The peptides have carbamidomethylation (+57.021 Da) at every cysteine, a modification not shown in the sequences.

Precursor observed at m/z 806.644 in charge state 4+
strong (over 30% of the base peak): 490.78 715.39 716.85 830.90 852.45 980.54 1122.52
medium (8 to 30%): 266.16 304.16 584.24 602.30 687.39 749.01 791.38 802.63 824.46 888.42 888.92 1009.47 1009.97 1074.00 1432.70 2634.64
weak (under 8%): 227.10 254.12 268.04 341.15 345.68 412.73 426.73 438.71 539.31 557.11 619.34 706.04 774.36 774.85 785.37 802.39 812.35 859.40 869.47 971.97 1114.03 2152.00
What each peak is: {"304.16": "y2", "345.68": "y5^2+", "438.71": "y7^2+", "1432.70": "y12", "716.85": "y12^2+", "774.36": "y13^2+", "830.90": "y14^2+", "888.42": "y15^2+", "1009.47": "y17^2+", "1074.00": "y18^2+", "1122.52": "y19^2+", "791.38": "y20^3+", "602.30": "b5", "715.39": "b6", "852.45": "b7", "426.73": "b7^2+", "980.54": "b8", "490.78": "b8^2+", "539.31": "b9^2+", "802.39": "b21^3+", "859.40": "y7-NH3", "254.12": "b2-NH3", "687.39": "a6", "824.46": "a7", "227.10": "internal PE", "266.16": "internal HK", "341.15": "internal PEN", "584.24": "internal PENQD", "888.92": "y15^2+ isotope"}
Proposed sequence: NRYPALHKPENQDIDWGALEGETREER
Confidence in the match: 0.99
Modifications: none; Molecular formula: C138H211N43O47; Bonds covered: 14 of 26; Protein match: Plastin-2 (LCP1, P13796); Organism: Homo sapiens; Neutral mass: 3222.547 Da

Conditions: Species sampled: Homo sapiens. Experimental condition: material: cultured colon cancer cells; method: Q Exactive LC-MS/MS. Frag. method: HCD.